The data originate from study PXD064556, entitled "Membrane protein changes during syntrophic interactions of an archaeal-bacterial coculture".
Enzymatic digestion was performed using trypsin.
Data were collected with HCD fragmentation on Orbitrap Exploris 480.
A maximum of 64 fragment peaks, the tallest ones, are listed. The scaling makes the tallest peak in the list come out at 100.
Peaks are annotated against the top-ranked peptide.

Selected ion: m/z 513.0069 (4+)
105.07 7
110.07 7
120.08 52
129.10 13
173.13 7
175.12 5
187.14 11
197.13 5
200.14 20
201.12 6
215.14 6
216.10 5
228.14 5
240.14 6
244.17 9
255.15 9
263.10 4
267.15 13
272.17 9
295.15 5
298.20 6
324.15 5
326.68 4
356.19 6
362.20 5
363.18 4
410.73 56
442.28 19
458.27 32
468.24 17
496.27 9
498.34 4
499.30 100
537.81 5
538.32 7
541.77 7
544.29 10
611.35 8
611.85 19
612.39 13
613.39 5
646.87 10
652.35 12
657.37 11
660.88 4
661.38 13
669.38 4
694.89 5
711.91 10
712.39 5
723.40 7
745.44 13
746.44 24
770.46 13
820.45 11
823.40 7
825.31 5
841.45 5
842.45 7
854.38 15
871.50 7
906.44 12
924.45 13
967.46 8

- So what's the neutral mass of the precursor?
  2047.998 Da, from (m/z − 1.00728) × 4.

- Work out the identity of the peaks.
  175.12 [y1 +R] | 458.27 [y4 +PVS] | 652.35 [y6 +GH] | 326.68 [y6(2+)] | 723.40 [y7 +A] | 362.20 [y7(2+)] | 820.45 [y8 +P] | 410.73 [y8(2+)] | 468.24 [y9(2+) +D] | 541.77 [y10(2+) +F] | 216.10 [b2 +SQ] | 854.38 [b7] | 967.46 [b8 +L] | 363.18 [int(PAGH)] | 110.07 [immonium H] | 120.08 [immonium F]

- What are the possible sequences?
  SQWHSLDLFDPAGHPVSR (99%)
Probable second peptide in the scan: NIQPTLTLLYHPK (3+), giving 228.14 [b2] | 244.17 [y2] | 356.19 [b3] | 544.29 [y4] | 657.37 [y5] | 770.46 [y6] | 871.50 [y7]